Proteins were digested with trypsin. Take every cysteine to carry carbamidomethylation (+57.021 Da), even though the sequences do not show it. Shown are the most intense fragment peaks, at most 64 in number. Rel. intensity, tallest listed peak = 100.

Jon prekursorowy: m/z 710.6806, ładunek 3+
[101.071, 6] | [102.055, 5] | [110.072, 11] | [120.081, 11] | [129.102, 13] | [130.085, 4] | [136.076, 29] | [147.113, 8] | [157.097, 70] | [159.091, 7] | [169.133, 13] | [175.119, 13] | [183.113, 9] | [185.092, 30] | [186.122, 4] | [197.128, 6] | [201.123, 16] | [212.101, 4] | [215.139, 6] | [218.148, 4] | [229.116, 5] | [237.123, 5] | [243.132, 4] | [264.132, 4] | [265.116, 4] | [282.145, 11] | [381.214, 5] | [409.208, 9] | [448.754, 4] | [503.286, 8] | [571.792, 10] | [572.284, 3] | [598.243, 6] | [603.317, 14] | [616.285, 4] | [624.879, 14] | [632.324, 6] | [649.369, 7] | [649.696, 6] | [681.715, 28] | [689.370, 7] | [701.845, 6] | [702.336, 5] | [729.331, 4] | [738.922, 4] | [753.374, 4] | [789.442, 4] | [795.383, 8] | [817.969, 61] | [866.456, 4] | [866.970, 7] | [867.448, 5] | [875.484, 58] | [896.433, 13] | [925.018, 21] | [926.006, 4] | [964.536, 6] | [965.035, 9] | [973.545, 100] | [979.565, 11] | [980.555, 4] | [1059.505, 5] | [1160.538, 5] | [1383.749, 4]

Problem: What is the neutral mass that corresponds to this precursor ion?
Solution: Applying (m/z − 1.00728) × 3 yields 2129.020 Da.

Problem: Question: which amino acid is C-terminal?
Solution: It is lysine (K).

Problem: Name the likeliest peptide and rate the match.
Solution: {"EVSGNELIQTYTYEGVEAK": "99%"}

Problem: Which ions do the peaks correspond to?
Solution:
101.071 → imm. Q
102.055 → a1
129.102 → y1-H2O
130.085 → y1-NH3
136.076 → imm. Y
147.113 → y1
201.123 → a2
218.148 → y2
229.116 → b2
503.286 → y5
598.243 → b6-H2O
632.324 → y6
729.331 → b7
795.383 → y7
896.433 → y8
1059.505 → y9
1160.538 → y10

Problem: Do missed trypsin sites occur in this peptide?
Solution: No site was missed.